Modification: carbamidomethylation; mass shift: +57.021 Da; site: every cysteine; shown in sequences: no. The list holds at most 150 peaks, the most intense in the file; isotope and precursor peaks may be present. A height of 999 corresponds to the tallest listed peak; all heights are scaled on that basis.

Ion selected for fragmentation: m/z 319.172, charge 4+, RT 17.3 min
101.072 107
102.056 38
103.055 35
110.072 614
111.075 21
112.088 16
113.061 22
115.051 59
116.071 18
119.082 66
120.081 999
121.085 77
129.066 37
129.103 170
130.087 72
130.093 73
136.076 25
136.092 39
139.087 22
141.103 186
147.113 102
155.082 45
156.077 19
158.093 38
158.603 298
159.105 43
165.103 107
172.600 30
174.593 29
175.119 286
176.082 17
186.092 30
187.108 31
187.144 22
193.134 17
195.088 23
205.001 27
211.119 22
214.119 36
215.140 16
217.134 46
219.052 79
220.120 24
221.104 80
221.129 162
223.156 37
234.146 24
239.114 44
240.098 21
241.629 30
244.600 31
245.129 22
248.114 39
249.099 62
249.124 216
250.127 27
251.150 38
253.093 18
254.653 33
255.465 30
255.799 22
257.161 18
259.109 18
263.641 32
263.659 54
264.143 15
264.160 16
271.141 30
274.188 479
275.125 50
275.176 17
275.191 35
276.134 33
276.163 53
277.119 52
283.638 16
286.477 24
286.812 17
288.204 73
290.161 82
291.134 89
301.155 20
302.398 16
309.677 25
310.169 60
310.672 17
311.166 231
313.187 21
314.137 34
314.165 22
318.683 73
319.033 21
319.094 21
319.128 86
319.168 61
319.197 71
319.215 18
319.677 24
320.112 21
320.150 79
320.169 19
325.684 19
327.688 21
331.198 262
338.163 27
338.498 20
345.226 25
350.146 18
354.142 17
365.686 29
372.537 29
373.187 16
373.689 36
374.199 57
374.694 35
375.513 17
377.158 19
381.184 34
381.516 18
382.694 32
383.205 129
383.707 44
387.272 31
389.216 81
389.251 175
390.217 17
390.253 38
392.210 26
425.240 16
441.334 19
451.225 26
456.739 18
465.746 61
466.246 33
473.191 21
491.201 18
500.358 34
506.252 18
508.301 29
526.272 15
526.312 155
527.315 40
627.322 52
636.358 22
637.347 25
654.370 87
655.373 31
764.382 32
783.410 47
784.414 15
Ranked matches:
- TK(gg)FEQHTIR, 0.99
Modifications: a diglycine remnant of ubiquitin on K2; Molecular formula: C55H88N18O17; Monoisotopic mass: 1272.6575 Da; Matched intensity: 37%; Bonds covered: 7 of 8; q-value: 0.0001; Protein: Mitofusin-1 (MFN1, Q8IWA4); Protein positions: 335-343; Neutral mass: 1272.659 Da
Peaks accounted for: 120.081 (immonium F) | 110.072 (immonium H) | 175.119 (y1) | 389.251 (y3) | 526.312 (y4) | 383.205 (y6-H2O++) | 101.072 (immonium Q) | 654.370 (y5) | 121.085 (immonium F isotope) | 288.204 (y2) | 465.746 (y7++) | 263.659 (y4++) | 783.410 (y6) | 383.707 (y6-H2O++ isotope) | 527.315 (y4 isotope) | 136.092 (y2-NH3++) | 158.093 (y1-NH3) | 102.056 (immonium E) | 390.253 (y3 isotope) | 254.653 (y4-H2O++) | 466.246 (y7++ isotope) | 655.373 (y5 isotope) | 172.600 (b2++) | 508.301 (y4-H2O) | 392.210 (y6++) | 637.347 (y5-NH3) | 636.358 (y5-H2O) | 111.075 (immonium H isotope) | 327.688 (y5++) | 456.739 (y7-H2O++) | 264.160 (y4++ isotope) | 112.088 (immonium R-NH3) | 784.414 (y6 isotope)

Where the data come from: Source species: Homo sapiens. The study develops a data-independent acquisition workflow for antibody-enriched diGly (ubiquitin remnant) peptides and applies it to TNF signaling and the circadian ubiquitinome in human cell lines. The sample: strain: U2OS; material: cells; treatment: MG132 (proteasome inhibitor); dose: 10 µM; time: 4 h; medium: DMEM with 10% fetal bovine serum; extract: diGly (K-ε-GG) antibody enrichment; fraction: pool P2. Proteins were proteolysed with trypsin. Fragment spectra were generated by HCD and measured on Q Exactive.